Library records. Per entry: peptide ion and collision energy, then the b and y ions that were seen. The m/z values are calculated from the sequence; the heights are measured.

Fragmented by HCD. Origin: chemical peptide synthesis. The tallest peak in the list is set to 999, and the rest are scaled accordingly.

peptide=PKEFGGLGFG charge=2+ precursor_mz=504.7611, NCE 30
223.108	589	y2
226.155	180	b2
280.129	150	y3
355.198	90	b3
365.200	20	b7++
393.213	20	y4
393.711	90	b8++
467.245	40	b9++
502.266	60	b4
507.256	30	y6
559.287	60	b5
616.309	120	b6
654.325	20	y7
729.393	320	b7
783.367	10	y8
786.414	999	b8
911.462	50	y9
933.483	20	b9

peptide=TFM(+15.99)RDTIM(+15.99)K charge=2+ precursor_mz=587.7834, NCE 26
249.123	120	b2
294.148	779	y2
384.671	40	b6++
407.232	40	y3
441.213	50	b7++
463.725	140	y7++
508.280	410	y4
514.731	120	b8++
537.260	110	y8++
667.287	480	b5
768.334	180	b6
779.408	70	y6
881.419	999	b7
926.443	130	y7
1028.454	539	b8

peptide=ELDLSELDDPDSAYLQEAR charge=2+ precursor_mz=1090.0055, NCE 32
175.119	80	y1
243.134	60	b2
246.156	130	y2
358.161	270	b3
375.199	100	y3
471.245	50	b4
503.257	120	y4
558.277	60	b5
616.341	110	y5
687.320	60	b6
779.405	130	y6
850.442	60	y7
915.431	20	b8
937.474	290	y8
1052.501	40	y9
1149.553	999	y10
1264.580	210	y11
1379.607	310	y12
1492.691	170	y13
1621.734	80	y14
1708.766	110	y15

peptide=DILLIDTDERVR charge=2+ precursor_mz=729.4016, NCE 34
175.119	90	y1
229.118	999	b2
342.202	490	b3
388.206	340	y6++
430.288	50	y3
445.720	30	y7++
455.286	100	b4
502.262	50	y8++
558.804	110	y9++
559.331	130	y4
615.346	170	y10++
671.888	260	y11++
775.406	90	y6
784.445	30	b7
890.433	80	y7
1003.517	90	y8
1116.601	70	y9
1229.685	50	y10

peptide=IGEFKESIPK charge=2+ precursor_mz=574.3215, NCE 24
147.113	70	y1
171.113	80	b2
244.166	999	y2
300.155	150	b3
424.747	50	y7++
444.282	90	y4
447.224	40	b4
489.269	110	y8++
517.779	669	y9++
573.324	110	y5
701.419	110	y6
704.361	60	b6
791.393	110	b7
848.488	170	y7
904.477	629	b8
977.530	70	y8

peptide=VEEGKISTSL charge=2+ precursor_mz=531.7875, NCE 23
132.102	90	y1
219.134	140	y2
229.118	759	b2
320.182	20	y3
358.161	80	b3
407.214	20	y4
417.732	10	y8++
466.240	50	b9++
482.253	70	y9++
520.298	30	y5
543.277	20	b5
648.393	20	y6
656.361	30	b6
705.414	240	y7
743.393	40	b7
834.457	999	y8
844.441	80	b8
931.473	80	b9
963.499	180	y9

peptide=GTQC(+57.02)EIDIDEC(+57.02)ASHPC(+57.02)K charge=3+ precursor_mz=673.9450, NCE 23
159.076	90	b2
287.135	40	b3
404.196	80	y3
447.166	40	b4
494.702	30	y8++
552.216	70	y9++
576.208	20	b5
608.758	80	y10++
628.287	30	y5
666.271	370	y11++
689.292	30	b6
699.324	30	y6
722.813	340	y12++
787.335	360	y13++
859.355	30	y7
867.350	999	y14++
931.379	400	y15++
988.398	30	y8
1103.424	50	y9

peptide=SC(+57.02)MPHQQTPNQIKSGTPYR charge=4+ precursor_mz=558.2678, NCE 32
175.119	150	y1
248.070	649	b2
297.156	20	y5++
379.110	50	b3
404.719	110	y7++
420.895	20	y11+++
435.235	140	y3
525.291	30	y9++
536.283	20	y4
582.312	70	y10++
585.636	999	y15+++
593.304	220	y5
617.987	699	y16+++
630.838	420	y11++
661.667	310	y17+++
680.336	599	y6
715.011	150	y18+++
745.392	130	y13++
808.431	480	y7
809.421	300	y14++
877.950	70	y15++
921.515	90	y8
926.477	70	y16++
1260.670	20	y11

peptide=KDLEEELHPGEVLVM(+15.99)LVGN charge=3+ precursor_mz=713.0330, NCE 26
133.061	70	y1
190.082	50	y2
289.151	60	y3
402.235	10	y4
497.746	10	b8++
549.270	10	y5
639.304	30	b11++
688.838	140	b12++
745.380	370	b13++
794.914	609	b14++
857.425	10	b7
868.432	999	b15++
924.974	569	b16++
947.485	20	y17++
974.508	60	b17++
994.484	40	b8
1003.019	30	b18++